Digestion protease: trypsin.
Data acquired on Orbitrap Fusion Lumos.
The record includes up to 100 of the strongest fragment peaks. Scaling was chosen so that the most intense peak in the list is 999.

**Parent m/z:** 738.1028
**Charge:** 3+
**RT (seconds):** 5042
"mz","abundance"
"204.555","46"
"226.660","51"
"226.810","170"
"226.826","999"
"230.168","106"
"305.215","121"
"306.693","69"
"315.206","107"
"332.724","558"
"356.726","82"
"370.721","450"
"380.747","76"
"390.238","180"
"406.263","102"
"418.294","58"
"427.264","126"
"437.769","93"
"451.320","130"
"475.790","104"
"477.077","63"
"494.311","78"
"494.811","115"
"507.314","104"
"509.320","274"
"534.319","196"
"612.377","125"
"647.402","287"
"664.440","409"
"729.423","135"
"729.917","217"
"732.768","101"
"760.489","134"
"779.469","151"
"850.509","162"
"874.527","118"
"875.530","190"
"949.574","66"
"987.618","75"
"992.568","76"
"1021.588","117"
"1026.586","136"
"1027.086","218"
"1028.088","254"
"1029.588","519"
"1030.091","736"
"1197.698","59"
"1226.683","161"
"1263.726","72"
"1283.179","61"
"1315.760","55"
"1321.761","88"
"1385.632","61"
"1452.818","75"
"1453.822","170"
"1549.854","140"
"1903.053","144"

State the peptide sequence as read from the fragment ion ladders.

Precursor m/z = 738.1028, charge = 3+, neutral mass = 2211.287 Da.

y ladder (C-terminus first), start = water + proton (19.018):
y ion 664.440: +645.422 = a stretch that the mass alone does not identify
y ion 779.469: +115.029 = D
y ion 850.509: +71.040 = A
y ion 949.574: +99.065 = V
y ion 1452.818: +503.244 = a stretch that the mass alone does not identify
Remainder from the last y ion to MH+: 759.48 = a stretch that the mass alone does not identify

b series, read from the N-terminus, beginning at a proton (1.007):
b1 406.263: +405.256 = T with the terminal +304.21
b2 534.319: +128.056 = Q
b3 647.402: +113.083 = L/I
b4 760.489: +113.087 = L/I
b5 874.527: +114.038 = N
b6 987.618: +113.091 = L/I
b8 1263.726: +276.108 = tentatively E + F, order unknown

Putting the steps together: [TMTpro]-TQLLNL[gap 276.108]VAD[gap 645.422]. This is not a full sequence. L is written for L/I.

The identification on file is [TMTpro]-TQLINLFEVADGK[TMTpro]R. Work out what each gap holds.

276.108: FE, 276.111 by calculation
645.422: GK[TMTpro]R, 645.425 by calculation
The peptide's calculated mass is 2211.287 Da.

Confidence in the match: almost certain, 99%
Fragment ions:
y3^2+	332.724
y3	664.440
b3	647.402
b2	534.319
y4^2+	390.238
y5	850.509
y4	779.469
b4	760.489
cleaved tag	305.215
b5	874.527
b1	406.263
y9-17	1321.761
y10	1452.818
b6	987.618
b8	1263.726
y6	949.574